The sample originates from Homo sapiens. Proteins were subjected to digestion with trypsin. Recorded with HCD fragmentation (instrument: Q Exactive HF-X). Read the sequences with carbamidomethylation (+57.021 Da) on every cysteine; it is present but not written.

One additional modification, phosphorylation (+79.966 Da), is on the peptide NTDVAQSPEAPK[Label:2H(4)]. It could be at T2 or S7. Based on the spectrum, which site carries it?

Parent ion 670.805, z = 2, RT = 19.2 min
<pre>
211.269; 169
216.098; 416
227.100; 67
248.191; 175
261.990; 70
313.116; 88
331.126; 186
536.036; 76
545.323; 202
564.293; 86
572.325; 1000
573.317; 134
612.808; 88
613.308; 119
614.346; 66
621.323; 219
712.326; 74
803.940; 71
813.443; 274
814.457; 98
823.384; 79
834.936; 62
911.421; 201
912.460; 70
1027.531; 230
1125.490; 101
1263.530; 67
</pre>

Answer: S7 (NTDVAQS[Phospho]PEAPK[Label:2H(4)]). The evidence from b2 at 216.098, b3 at 331.126 and y8 at 911.421 fits S7 and not T2.

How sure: 0.99
Explained peaks: [(248.191, "y2"), (545.323, "y5"), (712.326, "y6"), (911.421, "y8"), (216.098, "b2"), (331.126, "b3"), (614.346, "y6-H3PO4"), (813.443, "y8-H3PO4"), (1027.531, "y10-H3PO4"), (313.116, "b3-H2O")]